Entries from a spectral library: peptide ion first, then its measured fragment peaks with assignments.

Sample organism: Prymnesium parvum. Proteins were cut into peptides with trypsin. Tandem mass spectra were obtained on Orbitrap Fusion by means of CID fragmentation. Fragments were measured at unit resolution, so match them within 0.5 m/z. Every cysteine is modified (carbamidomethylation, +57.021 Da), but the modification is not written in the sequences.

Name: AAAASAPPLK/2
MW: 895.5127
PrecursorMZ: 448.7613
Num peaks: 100
129.22 4
143.07 5 b2
147.16 5 y1
159.16 4
173.18 8
174.13 5
175.16 13
185.24 4
187.22 5
201.08 5
202.08 5
214.11 16 b3
230.22 5
239.13 4
248.18 10
257.18 8 a4
265.14 6
269.14 5
273.07 4
285.14 22 b4
287.11 5
290.04 9
291.74 6
293.17 10
295.54 4
297.08 11
298.19 4
315.03 10
315.34 5
316.24 4
318.12 7
326.25 4
330.01 5
339.60 4
347.02 4
347.57 4
348.16 10
354.11 9 b5-18
368.75 7
372.20 12 b5
377.24 6
377.65 16
382.26 6
382.85 9
383.66 4
384.18 5
389.66 14
391.19 9
398.26 5
400.24 8
404.10 4
408.03 7
413.28 4
421.41 19
421.82 4
425.24 37 b6-18
426.27 9 b6-18 M+1
426.80 4
430.18 19
430.64 13
431.20 8
431.98 10
435.62 5
436.51 15
437.17 4
439.23 62
439.77 100 precursor-18(2+)
440.29 8
442.17 11
442.48 16
443.17 20 b6
453.13 17
453.52 4
454.23 51 y4
455.12 4 y4 M+1
464.28 5
468.15 4
488.18 5
489.38 4
498.64 5
507.72 27
508.26 9 y5-17
525.37 15 y5
549.34 5
566.38 4
581.27 31
582.30 16
587.89 7
603.33 14
606.30 4
612.38 42 y6
618.25 4
657.39 4
683.40 11 y7
694.37 6
695.27 9
722.42 4
740.47 6
750.34 6 b9
754.47 17 y8
Probability: 0.99

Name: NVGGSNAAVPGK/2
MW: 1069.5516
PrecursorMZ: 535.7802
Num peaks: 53
175.16 2
186.12 11 a2 or y2-18
204.17 3 y2
214.14 14 b2
221.06 2
223.10 2
272.21 2
283.18 3 y3-18
288.14 4
300.77 1
301.21 100 y3
301.80 2
371.00 1
389.34 1
400.29 7 y4
465.29 1
471.26 2 y5
478.74 1
481.19 6
481.55 3
481.97 1
483.74 1
507.19 1
516.71 3
517.35 9
518.25 5
526.12 3
526.75 15 precursor-18(2+)
527.27 4
573.14 1
574.17 2
574.49 1
650.40 1
654.28 1
671.29 4 b8
721.30 3
730.63 1
731.41 2
735.30 2
736.32 4
743.30 2
752.35 8 b9-18
753.34 24 b9-17
754.20 2 b9-17 M+1
770.40 58 b9
771.41 1 b9 M+1
781.33 1
783.39 2
792.29 1
798.29 2
800.41 3 y9
857.52 48 y10
966.44 2
Probability: 0.99